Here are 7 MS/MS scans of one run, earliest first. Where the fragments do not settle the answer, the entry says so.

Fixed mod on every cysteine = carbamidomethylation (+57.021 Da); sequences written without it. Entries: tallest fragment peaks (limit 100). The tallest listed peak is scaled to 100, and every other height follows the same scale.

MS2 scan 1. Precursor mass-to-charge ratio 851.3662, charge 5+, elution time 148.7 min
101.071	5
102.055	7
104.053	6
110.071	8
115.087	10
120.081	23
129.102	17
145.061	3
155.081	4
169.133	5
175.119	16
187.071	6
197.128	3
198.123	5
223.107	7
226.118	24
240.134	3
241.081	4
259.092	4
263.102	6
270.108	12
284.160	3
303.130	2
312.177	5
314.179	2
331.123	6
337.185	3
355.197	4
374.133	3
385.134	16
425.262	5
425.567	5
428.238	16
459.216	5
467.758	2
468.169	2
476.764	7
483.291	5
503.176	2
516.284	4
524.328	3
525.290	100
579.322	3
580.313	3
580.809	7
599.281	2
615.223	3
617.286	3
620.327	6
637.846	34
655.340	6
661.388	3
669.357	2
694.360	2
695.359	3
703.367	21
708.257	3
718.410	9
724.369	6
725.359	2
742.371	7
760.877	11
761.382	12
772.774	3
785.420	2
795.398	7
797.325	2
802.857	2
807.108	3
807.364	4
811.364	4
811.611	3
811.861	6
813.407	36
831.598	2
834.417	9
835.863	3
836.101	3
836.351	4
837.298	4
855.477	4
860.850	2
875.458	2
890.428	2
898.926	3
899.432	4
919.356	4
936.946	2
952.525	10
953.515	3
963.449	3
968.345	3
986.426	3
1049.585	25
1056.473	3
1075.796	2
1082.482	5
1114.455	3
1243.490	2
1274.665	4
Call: GSGEKPVSAPGDDTES[+79.9663]LHS[+79.9663]QGEEEFDMPQPPHGHVLHR as its M+2 isotope
Confidence: about even, 45%
Alternative assignments: GSGEKPVSAPGDDT[+79.9663]ESLHS[+79.9663]QGEEEFDMPQPPHGHVLHR as its M+2 isotope (less likely, 30%); GSGEKPVSAPGDDT[+79.9663]ES[+79.9663]LHSQGEEEFDMPQPPHGHVLHR as its M+2 isotope (less likely, 25%)
Matched peaks, taking the likeliest candidate: 525.290 = y(9)++; 813.407 = b(9)+; 637.846 = y(11)++; 1049.585 = y(9)+; 226.118 = internal PQ; 120.081 = immonium F; 703.367 = y(12)++; 385.134 = internal PGDD; 428.238 = y(7)++; 175.119 = y(1)+; 761.382 = y(13)++ isotope; 270.108 = internal PGD; 760.877 = y(13)++; 952.525 = y(8)+; 718.410 = y(6)+; 834.417 = y(14)++; 110.071 = immonium H; 742.371 = b(8)+; 795.398 = b(9)-H2O+; 102.055 = immonium E; 580.809 = y(10)-NH3++; 476.764 = y(8)++; 724.369 = b(8)-H2O+; 263.102 = internal FD; 331.123 = b(4)+; 187.071 = internal GE; 655.340 = b(7)+; 104.053 = immonium M; 312.177 = y(2)+; 169.133 = internal PV-CO; 198.123 = internal PQ-CO; 425.262 = y(3)+; 101.071 = immonium Q; 425.567 = y(11)+++; 459.216 = b(5)+; 241.081 = internal EE-H2O; 355.197 = internal EKP; 155.081 = internal PG; 899.432 = y(15)++ isotope; 855.477 = y(7)+; 259.092 = internal EE; 1114.455 = y(28)+++; 145.061 = b(2)+; 615.223 = internal PGDDTE; 524.328 = y(4)+; 963.449 = y(16)++; 197.128 = internal PV; 337.185 = internal EKP-H2O; 898.926 = y(15)++; 1056.473 = y(18)++; 661.388 = y(5)+; 284.160 = internal PVS; 599.281 = b(13)++; 303.130 = a(4)+; 1243.490 = b(24)-H3PO4++; 890.428 = y(15)-NH3++

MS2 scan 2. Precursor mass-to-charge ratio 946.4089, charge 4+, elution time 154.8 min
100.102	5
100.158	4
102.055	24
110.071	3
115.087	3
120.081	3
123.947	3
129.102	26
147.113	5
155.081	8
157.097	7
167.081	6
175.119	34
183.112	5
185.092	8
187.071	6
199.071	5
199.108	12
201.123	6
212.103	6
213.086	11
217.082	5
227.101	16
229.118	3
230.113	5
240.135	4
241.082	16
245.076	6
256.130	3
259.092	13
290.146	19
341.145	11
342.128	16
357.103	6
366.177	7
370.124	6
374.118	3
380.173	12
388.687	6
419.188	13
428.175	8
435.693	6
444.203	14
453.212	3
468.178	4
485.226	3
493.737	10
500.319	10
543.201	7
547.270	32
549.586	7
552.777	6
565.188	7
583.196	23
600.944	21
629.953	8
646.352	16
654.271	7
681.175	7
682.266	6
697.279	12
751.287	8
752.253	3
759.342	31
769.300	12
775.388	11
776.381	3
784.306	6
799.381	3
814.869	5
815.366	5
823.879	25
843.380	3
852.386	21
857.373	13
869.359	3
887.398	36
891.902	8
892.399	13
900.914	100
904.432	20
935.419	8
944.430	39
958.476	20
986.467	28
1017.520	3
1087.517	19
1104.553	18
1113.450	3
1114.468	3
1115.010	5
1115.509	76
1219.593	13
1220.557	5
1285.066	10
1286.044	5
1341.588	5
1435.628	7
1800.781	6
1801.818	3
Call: FRENPDQVEPEDGS[+79.9663]DVSPGPNSEDSIEEVKEDR as its M+1 isotope
Confidence: more likely than not, 65%
Alternative assignments: FRENPDQVEPEDGSDVS[+79.9663]PGPNSEDSIEEVKEDR as its M+1 isotope (less likely, 35%)
Matched peaks, taking the likeliest candidate: 900.914 = y(16)++; 1115.509 = b(9)+; 944.430 = y(17)++; 887.398 = b(7)+; 175.119 = y(1)+; 759.342 = b(6)+; 986.467 = b(8)+; 823.879 = y(14)++; 102.055 = immonium E; 852.386 = y(15)++; 600.944 = y(16)+++; 958.476 = a(8)+; 904.432 = y(7)+; 290.146 = y(2)+; 1087.517 = y(9)-NH3+; 1104.553 = y(9)+; 646.352 = y(5)+; 227.101 = internal EP; 241.082 = internal EE-H2O; 342.128 = internal PED; 444.203 = b(7)++; 892.399 = y(16)-NH3++; 419.188 = y(3)+; 259.092 = internal EE; 380.173 = b(6)++; 199.108 = internal EP-CO; 775.388 = y(6)+; 213.086 = internal PD; 341.145 = internal ENP; 1285.066 = y(24)-H3PO4++; 493.737 = b(8)++; 155.081 = internal PG; 891.902 = y(16)-H2O++; 629.953 = y(17)+++; 935.419 = y(17)-H2O++; 428.175 = internal PNSE; 185.092 = internal SP; 543.201 = internal PNSED; 366.177 = internal PGPN; 157.097 = internal SP-CO; 681.175 = internal PEDGS[+79.9663]D; 549.586 = y(14)+++; 435.693 = b(7)-NH3++; 212.103 = internal NP; 552.777 = y(9)++; 201.123 = internal SI; 167.081 = internal SP-H2O; 245.076 = internal ED; 815.366 = y(14)-NH3++; 183.112 = internal SI-H2O; 199.071 = internal SE-H2O; 217.082 = internal SE; 814.869 = y(14)-H2O++; 229.118 = internal VE; 120.081 = immonium F; 453.212 = internal PGPNS; 843.380 = y(15)-H2O++; 485.226 = b(8)-NH3++; 1017.520 = y(8)+

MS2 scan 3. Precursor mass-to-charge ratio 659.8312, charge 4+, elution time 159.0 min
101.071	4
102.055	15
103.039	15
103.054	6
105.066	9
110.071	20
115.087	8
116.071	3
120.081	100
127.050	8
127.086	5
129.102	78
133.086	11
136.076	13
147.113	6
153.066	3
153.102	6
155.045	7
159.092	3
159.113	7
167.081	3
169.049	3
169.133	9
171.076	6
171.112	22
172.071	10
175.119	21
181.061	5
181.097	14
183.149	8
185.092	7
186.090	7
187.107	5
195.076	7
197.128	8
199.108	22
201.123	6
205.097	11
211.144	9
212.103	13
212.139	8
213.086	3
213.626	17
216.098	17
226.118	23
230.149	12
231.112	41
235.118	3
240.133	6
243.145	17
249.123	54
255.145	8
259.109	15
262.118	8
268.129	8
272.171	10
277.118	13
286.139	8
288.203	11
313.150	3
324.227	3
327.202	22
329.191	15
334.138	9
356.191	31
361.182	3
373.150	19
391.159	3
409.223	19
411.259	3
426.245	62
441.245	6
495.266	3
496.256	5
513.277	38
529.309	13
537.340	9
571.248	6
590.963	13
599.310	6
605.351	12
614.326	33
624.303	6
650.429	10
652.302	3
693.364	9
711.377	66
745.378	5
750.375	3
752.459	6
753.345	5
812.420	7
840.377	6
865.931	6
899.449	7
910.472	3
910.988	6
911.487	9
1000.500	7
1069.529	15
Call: EFNPTKPLLS[+79.9663]VN[+0.9840]KSTSTPTSPGPR
Confidence: about even, 60%
Alternative assignments: EFNPTKPLLSVNKS[+79.9663]TSTPTSPGPR as its M+1 isotope (less likely, 20%); EFNPTKPLLS[+79.9663]VNKSTSTPTSPGPR as its M+1 isotope (less likely, 5%); none of these (less likely, 15%)
Matched peaks, taking the likeliest candidate: 120.081 = immonium F; 711.377 = y(7)+; 426.245 = y(4)+; 249.123 = a(2)+; 513.277 = y(5)+; 614.326 = y(6)+; 356.191 = y(7)++; 327.202 = internal PTK; 199.108 = internal PT; 171.112 = internal PT-CO; 175.119 = y(1)+; 409.223 = y(4)-NH3+; 373.150 = b(3)-H2O+; 213.626 = y(4)++; 102.055 = a(1)+; 1069.529 = y(11)-H2O+; 259.109 = b(2)-H2O+; 329.191 = y(3)+; 181.097 = internal PT-H2O; 212.103 = internal NP; 277.118 = b(2)+; 230.149 = internal TK; 272.171 = y(2)+; 211.144 = internal PL; 537.340 = internal PTKPL; 911.487 = y(18)-H3PO4++; 693.364 = y(7)-H2O+; 255.145 = y(2)-NH3+; 262.118 = internal FN; 286.139 = internal STP; 268.129 = internal STP-H2O; 183.149 = internal PL-CO; 212.139 = internal TK-H2O; 185.092 = internal SP; 1000.500 = y(10)+; 899.449 = y(9)+; 812.420 = y(8)+; 571.248 = b(5)-H2O+; 599.310 = y(12)-H2O++; 441.245 = internal NPTK; 496.256 = y(5)-NH3+; 167.081 = internal SP-H2O; 391.159 = b(3)+; 324.227 = internal PLL; 910.472 = b(8)-NH3+; 313.150 = internal NPT; 495.266 = y(5)-H2O+

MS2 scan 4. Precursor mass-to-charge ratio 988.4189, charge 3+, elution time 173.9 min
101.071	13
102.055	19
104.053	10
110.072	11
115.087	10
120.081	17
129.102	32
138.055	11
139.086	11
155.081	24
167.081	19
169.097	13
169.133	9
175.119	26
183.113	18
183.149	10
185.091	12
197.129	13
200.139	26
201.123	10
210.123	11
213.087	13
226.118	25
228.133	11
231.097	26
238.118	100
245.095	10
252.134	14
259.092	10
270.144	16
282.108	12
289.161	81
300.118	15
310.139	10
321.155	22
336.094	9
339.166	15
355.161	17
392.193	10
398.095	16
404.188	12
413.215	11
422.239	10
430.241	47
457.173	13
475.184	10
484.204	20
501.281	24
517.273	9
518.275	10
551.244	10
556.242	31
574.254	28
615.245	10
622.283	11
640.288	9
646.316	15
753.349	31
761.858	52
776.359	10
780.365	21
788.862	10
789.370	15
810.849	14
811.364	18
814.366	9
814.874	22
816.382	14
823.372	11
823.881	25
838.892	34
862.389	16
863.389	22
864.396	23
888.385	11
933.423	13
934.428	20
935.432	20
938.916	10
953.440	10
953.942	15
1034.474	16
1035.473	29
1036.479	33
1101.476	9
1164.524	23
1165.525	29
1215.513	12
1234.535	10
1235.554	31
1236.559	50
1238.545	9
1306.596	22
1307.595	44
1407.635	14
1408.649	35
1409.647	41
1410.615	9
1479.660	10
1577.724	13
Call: M[+15.9949]PETVPQEEMPGPPLNSES[+79.9663]GEEAPTGR as its M+1 isotope
Confidence: about even, 45%
Alternative assignments: M[+15.9949]PETVPQEEMPGPPLNS[+79.9663]ESGEEAPTGR as its M+1 isotope (less likely, 35%); M[+15.9949]PETVPQ[+0.9840]EEMPGPPLNS[+79.9663]ESGEEAPTGR (less likely, 5%)
Matched peaks, taking the likeliest candidate: 761.858 = y(15)-H3PO4++; 430.241 = y(4)+; 838.892 = y(17)-H3PO4++; 556.242 = b(5)-H2O+; 574.254 = b(5)+; 175.119 = y(1)+; 501.281 = y(5)+; 484.204 = internal PQEE; 102.055 = immonium E; 355.161 = internal PQE; 270.144 = internal APT; 810.849 = y(15)++; 252.134 = internal PGP; 816.382 = y(8)+; 101.071 = immonium Q; 457.173 = b(4)-H2O+; 1215.513 = y(12)-H3PO4+; 413.215 = y(4)-NH3+; 615.245 = internal PQEEM; 104.053 = immonium M; 310.139 = b(3)-CH4SO+; 422.239 = internal PPLN; 551.244 = y(11)-H3PO4++; 245.095 = b(2)+; 475.184 = b(4)+; 1101.476 = y(11)-H3PO4+

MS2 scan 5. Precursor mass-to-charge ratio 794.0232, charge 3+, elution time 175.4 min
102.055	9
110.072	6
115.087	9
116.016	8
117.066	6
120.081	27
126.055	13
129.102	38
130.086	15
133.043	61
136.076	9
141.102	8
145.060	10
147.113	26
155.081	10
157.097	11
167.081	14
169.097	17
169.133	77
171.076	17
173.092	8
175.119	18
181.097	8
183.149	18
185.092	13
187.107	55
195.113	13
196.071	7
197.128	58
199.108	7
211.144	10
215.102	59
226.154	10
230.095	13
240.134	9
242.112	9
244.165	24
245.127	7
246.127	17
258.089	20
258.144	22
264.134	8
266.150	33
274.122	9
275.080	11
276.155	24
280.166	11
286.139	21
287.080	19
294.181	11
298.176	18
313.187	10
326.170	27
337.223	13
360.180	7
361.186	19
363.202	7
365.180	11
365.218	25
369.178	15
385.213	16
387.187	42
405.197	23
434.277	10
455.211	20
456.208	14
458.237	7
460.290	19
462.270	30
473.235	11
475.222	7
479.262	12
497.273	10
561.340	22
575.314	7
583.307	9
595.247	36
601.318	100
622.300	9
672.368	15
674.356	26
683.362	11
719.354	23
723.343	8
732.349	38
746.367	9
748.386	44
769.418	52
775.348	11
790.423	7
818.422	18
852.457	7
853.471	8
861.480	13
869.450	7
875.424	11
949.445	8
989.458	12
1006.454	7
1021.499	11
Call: GSCNLSRVDS[+79.9663]TTCLFPVEEK as its M+1 isotope
Confidence: about even, 55%
Alternative assignments: GSCNLSRVDST[+79.9663]TCLFPVEEK as its M+1 isotope (less likely, 30%); GSCNLSRVDSTT[+79.9663]CLFPVEEK as its M+1 isotope (less likely, 10%)
Matched peaks, taking the likeliest candidate: 601.318 = y(5)+; 133.043 = immonium C(cam); 748.386 = y(6)+; 387.187 = y(3)-H2O+; 129.102 = y(1)-H2O+; 120.081 = immonium F; 326.170 = internal PVE; 147.113 = y(1)+; 276.155 = y(2)+; 405.197 = y(3)+; 258.144 = y(2)-H2O+; 455.211 = internal PVEE; 287.080 = b(3)-H2O+; 130.086 = y(1)-NH3+; 1021.499 = y(8)+; 875.424 = y(15)-H3PO4++; 473.235 = internal FPVE; 775.348 = b(7)+; 145.060 = b(2)+; 102.055 = immonium E; 583.307 = y(5)-H2O+; 458.237 = internal SRVD; 117.066 = a(2)+

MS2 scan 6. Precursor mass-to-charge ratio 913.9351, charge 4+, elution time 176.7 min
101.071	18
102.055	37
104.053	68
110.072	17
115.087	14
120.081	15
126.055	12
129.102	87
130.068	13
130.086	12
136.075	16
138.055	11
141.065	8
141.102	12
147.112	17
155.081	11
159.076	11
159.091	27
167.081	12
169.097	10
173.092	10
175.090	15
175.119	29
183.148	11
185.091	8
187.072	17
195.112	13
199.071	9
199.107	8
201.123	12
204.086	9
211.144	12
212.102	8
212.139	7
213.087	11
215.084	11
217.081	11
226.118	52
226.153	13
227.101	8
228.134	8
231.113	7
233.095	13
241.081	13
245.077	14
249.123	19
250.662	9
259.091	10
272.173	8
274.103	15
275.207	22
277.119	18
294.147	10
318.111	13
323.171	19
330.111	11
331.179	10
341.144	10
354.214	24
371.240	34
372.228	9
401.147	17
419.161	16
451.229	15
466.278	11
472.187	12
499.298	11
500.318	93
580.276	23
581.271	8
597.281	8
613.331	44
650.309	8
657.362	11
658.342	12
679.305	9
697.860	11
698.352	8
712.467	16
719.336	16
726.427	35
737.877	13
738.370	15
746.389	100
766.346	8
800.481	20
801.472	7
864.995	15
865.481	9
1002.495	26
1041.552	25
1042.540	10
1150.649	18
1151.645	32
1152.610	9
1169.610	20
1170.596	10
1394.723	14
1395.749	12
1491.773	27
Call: ADMTASGS[+79.9663]PDYGQPHKINPLPPQQEWINQPVR as its M+1 isotope
Confidence: more likely than not, 70%
Alternative assignments: ADMTASGSPDY[+79.9663]GQPHKINPLPPQQEWINQPVR as its M+1 isotope (less likely, 10%); ADMTAS[+79.9663]GSPDYGQPHKINPLPPQQEWINQPVR as its M+1 isotope (less likely, 5%)
Matched peaks, taking the likeliest candidate: 746.389 = y(12)++; 104.053 = immonium M; 102.055 = immonium E; 726.427 = y(6)+; 371.240 = y(3)+; 175.119 = y(1)+; 1491.773 = y(12)+; 159.091 = immonium W; 1041.552 = y(8)+; 354.214 = y(3)-NH3+; 580.276 = internal PPQQE; 1169.610 = y(9)+; 323.171 = internal PPQ; 101.071 = immonium Q; 401.147 = b(4)-H2O+; 110.072 = immonium H; 187.072 = b(2)+; 136.075 = immonium Y; 419.161 = b(4)+; 451.229 = internal PPQQ; 1394.723 = y(11)+; 318.111 = b(3)+; 737.877 = y(12)-NH3++; 472.187 = b(5)-H2O+; 697.860 = y(11)++; 159.076 = a(2)+; 499.298 = y(4)+

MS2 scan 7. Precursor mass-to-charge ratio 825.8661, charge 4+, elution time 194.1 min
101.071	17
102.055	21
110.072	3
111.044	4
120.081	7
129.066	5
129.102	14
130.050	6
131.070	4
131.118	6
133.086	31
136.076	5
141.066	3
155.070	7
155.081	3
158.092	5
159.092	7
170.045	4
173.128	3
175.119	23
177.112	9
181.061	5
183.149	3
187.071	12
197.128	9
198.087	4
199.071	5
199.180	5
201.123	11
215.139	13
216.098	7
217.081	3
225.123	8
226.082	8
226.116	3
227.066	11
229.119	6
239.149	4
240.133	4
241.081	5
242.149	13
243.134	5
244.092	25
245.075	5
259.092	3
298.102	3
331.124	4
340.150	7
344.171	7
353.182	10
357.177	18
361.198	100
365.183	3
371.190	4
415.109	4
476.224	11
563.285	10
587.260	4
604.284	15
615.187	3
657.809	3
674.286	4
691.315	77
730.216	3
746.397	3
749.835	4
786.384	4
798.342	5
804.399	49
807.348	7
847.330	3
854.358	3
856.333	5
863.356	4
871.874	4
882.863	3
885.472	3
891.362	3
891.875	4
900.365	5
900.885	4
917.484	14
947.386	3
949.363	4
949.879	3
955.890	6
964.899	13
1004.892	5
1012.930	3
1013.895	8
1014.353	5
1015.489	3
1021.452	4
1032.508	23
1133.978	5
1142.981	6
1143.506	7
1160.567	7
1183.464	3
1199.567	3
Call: ELQKKEEENADS[+79.9663]DDEGELQDLLSQDWR as its M+1 isotope
Confidence: almost certain, 99%
Chemical formula: C133H208N37O59P
Explained intensity: 72%
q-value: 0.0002
Matched peaks: 361.198 = y(2)+; 691.315 = y(5)+; 804.399 = y(6)+; 244.092 = internal EN; 175.119 = y(1)+; 1032.508 = y(8)+; 102.055 = a(1)+; 357.177 = internal LQD; 101.071 = immonium Q; 604.284 = y(4)+; 917.484 = y(7)+; 242.149 = internal LQ; 215.139 = a(2)+; 964.899 = b(17)-H3PO4++; 187.071 = internal AD; 227.066 = internal DE-H2O; 201.123 = internal LS; 476.224 = y(3)+; 353.182 = b(3)-H2O+; 226.082 = internal EN-H2O; 1013.895 = b(17)++; 225.123 = b(2)-H2O+; 1160.567 = y(9)+; 344.171 = y(2)-NH3+; 807.348 = b(14)-H3PO4++; 159.092 = immonium W; 216.098 = internal SQ; 1142.981 = b(20)-H3PO4++; 229.119 = internal DL; 158.092 = y(1)-NH3+; 243.134 = b(2)+; 1004.892 = b(17)-H2O++; 245.075 = internal DE; 241.081 = internal EE-H2O; 856.333 = b(14)++; 331.124 = internal SQD; 674.286 = y(5)-NH3+; 371.190 = b(3)+; 1021.452 = b(18)-H3PO4++; 198.087 = internal SQ-H2O; 871.874 = b(15)-H3PO4++; 949.363 = b(16)++; 587.260 = y(4)-NH3+; 749.835 = b(13)-H3PO4++; 786.384 = y(6)-H2O+; 657.809 = b(11)++; 259.092 = internal EE; 885.472 = b(7)+; 1183.464 = b(20)-NH3++; 217.081 = internal DE-CO; 847.330 = b(14)-H2O++; 1015.489 = y(8)-NH3+; 173.128 = internal LS-CO

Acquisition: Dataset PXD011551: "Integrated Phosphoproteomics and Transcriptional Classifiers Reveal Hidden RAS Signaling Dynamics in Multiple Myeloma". The sample material stems from Homo sapiens. Conditions of this sample: health: multiple myeloma; strain: AMO-1; extract: phosphopeptide enrichment (Fe3+-IMAC). Digestion of the proteins employed trypsin. Acquisition: HCD on Q Exactive Plus.